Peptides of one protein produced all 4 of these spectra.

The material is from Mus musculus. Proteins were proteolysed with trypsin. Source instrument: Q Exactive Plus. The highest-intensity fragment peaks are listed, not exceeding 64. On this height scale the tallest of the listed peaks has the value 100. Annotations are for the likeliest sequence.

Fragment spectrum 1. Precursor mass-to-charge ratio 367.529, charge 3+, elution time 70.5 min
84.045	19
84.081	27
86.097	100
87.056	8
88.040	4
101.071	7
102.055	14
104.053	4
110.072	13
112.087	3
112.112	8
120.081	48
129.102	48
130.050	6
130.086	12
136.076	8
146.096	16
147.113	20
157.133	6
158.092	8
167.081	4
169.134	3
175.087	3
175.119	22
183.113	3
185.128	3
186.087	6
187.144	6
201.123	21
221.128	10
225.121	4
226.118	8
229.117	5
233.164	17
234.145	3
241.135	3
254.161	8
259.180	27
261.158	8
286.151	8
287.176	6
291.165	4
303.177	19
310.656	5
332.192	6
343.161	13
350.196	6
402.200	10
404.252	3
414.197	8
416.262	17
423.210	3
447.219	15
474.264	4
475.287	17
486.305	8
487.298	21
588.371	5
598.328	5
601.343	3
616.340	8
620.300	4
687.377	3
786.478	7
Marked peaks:
84.045 → imm. E-18
86.097 → imm. L/I
87.056 → imm. N
88.040 → a1
101.071 → imm. Q
102.055 → imm. E
112.087 → imm. R-17
158.092 → y1-17
175.119 → y1
201.123 → a2
229.117 → b2
286.151 → y2-17
303.177 → y2
343.161 → b3
414.197 → b4
416.262 → y3
487.298 → y4
598.328 → y5-18
616.340 → y5
687.377 → y6
Top candidate: DLNAAEALQR - 99%

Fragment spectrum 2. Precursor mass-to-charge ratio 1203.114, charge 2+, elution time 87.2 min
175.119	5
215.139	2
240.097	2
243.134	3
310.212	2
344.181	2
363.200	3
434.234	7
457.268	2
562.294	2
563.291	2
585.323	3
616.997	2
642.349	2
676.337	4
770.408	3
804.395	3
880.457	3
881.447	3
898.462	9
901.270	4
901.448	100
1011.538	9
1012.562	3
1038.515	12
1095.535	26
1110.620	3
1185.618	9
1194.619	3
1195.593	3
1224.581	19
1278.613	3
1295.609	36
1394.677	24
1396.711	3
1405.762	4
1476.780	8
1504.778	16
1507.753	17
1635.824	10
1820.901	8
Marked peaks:
175.119 → y1
215.139 → b2
243.134 → int. LE
310.212 → b3-18
344.181 → int. TLE
363.200 → y3
434.234 → y4
457.268 → b4
562.294 → y5
585.323 → b5
642.349 → b6
676.337 → y6
770.408 → b7
804.395 → y8
880.457 → b8-18
881.447 → b8-17
898.462 → b8
901.448 → y9
1011.538 → b9
1038.515 → y10
1095.535 → y11
1110.620 → b10
1224.581 → y12
1295.609 → y13
1394.677 → y14
1476.780 → a14
1504.778 → b14
1507.753 → y15
1635.824 → y16
1820.901 → y18
Top candidate: LTLEQGQQLVAEGHPGANQASTR - 99%

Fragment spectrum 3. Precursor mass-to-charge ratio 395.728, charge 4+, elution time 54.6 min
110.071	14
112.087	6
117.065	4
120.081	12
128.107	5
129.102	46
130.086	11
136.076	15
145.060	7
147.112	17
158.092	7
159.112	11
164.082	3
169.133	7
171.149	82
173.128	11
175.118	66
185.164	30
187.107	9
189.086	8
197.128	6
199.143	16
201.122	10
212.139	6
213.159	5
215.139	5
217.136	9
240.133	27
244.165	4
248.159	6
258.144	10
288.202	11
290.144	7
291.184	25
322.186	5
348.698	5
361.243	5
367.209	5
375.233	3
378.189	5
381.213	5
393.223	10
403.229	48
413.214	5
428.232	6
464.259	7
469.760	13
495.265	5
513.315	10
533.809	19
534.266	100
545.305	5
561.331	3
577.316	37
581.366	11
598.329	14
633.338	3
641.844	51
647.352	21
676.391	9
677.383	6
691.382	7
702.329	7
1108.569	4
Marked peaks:
110.071 → imm. H
112.087 → imm. R-17
158.092 → y1-17
171.149 → a2
175.118 → y1
199.143 → b2
291.184 → y4^2+
348.698 → y5^2+
413.214 → y6^2+
428.232 → y10^3+
469.760 → y7^2+
533.809 → y8^2+
581.366 → y4
598.329 → y9^2+
633.338 → y10-17^2+
641.844 → y10^2+
691.382 → y11^2+
Top candidate: VVVSEKLEDLHRR - 99%

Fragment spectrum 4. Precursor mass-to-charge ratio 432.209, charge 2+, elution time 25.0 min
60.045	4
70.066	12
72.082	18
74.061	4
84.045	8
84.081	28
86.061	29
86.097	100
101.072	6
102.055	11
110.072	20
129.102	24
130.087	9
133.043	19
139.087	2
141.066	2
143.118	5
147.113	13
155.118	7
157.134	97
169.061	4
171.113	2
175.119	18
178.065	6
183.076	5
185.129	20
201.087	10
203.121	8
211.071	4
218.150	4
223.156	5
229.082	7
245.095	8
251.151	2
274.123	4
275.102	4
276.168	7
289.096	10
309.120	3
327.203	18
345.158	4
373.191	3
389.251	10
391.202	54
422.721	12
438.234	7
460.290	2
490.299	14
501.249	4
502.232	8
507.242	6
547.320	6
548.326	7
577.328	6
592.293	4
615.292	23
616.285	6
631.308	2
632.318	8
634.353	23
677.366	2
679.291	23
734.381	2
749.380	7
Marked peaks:
70.066 → imm. P
84.045 → imm. Q-17
84.081 → imm. K-17
86.097 → imm. L/I
101.072 → imm. Q
129.102 → y1-18
130.087 → y1-17
133.043 → imm. C(cam)
147.113 → y1
157.134 → a2
185.129 → b2
245.095 → int. PM(+15.99)
274.123 → int. LC(+57.02)
289.096 → int. C(+57.02)Q
327.203 → y3-64
345.158 → b3
373.191 → y3-18
391.202 → y3
501.249 → y4-18
502.232 → y4-17
615.292 → y5-64
679.291 → y5
Top candidate: ALC(+57.02)QPM(+15.99)K - 98%

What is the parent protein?
Spectrin beta chain (Sptbn2, Q68FG2).